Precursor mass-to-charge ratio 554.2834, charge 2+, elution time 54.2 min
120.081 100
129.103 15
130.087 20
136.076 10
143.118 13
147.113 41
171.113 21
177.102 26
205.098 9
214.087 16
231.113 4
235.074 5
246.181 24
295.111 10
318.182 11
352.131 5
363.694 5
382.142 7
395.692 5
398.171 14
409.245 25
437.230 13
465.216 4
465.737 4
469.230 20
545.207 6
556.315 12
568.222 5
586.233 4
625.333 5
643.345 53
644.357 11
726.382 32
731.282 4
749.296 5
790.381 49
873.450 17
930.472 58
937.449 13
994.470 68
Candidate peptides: {"LGFM(diox)SFFVK": "90%"}
Mods: dioxidation on M4 | Calculated mass: 1106.5471 Da | Precursor error: +4.7 ppm | Matched intensity: 58% | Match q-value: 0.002 | Measured neutral mass: 1106.552 Da | Order not shown by the fragments: M4-F7
Peak annotations: 120.08 is imm(F), 129.10 is y1-H2O, 130.09 is y1-NH3, 143.12 is a2, 147.11 is y1, 171.11 is b2, 177.10 is GF-CO internal, 205.10 is GF internal, 246.18 is y2, 318.18 is b3, 395.69 is y6²⁺, 469.23 is y7²⁺, 545.21 is FM(diox)SF internal, 790.38 is y6, 937.45 is y7, 994.47 is y8

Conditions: The proteins had been digested by trypsin. Instrument and fragmentation method: Q Exactive, HCD.